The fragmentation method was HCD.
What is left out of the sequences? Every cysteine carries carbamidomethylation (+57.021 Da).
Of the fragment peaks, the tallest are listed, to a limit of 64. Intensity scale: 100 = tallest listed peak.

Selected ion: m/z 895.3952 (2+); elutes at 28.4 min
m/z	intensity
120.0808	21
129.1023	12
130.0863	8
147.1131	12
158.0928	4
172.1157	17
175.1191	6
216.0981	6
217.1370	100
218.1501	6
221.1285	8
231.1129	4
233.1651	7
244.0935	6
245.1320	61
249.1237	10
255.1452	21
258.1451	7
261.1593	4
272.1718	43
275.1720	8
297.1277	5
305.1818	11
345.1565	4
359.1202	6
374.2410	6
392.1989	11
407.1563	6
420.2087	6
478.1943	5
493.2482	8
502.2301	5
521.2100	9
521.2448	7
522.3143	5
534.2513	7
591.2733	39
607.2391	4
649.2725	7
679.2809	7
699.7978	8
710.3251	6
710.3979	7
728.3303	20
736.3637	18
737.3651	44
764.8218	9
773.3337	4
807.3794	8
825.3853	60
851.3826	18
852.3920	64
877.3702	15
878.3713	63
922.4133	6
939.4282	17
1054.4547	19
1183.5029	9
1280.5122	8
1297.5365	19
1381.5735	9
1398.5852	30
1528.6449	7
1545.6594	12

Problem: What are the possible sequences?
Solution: MLFTNEDNPHGNDSAK
Match confidence: 99%

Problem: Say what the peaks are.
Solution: imm. F (120.0808); y1-H2O (129.1023); y1-NH3 (130.0863); y1 (147.1131); internal TN (216.0981); a2 (217.1370); y2 (218.1501); internal FT-CO (221.1285); internal FT-H2O (231.1129); internal LF-CO (233.1651); internal NE (244.0935); b2 (245.1320); internal FT (249.1237); internal LF (261.1593); y3 (305.1818); internal NED (359.1202); b3 (392.1989); y4 (420.2087); b4 (493.2482); internal PHGND (521.2100); y5 (534.2513); y6 (591.2733); y12^2 (649.2725); y13^2 (699.7978); y7-H2O (710.3251); y7 (728.3303); y14-NH3^2 (764.8218); y14^2 (773.3337); y8-H2O (807.3794); y8 (825.3853); y9 (939.4282); y10 (1054.4547); y11 (1183.5029); y12-NH3 (1280.5122); y12 (1297.5365); y13-NH3 (1381.5735); y13 (1398.5852); y14 (1545.6594)

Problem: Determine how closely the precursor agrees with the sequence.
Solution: The deviation from the calculated m/z of 895.3941 is +1.2 ppm.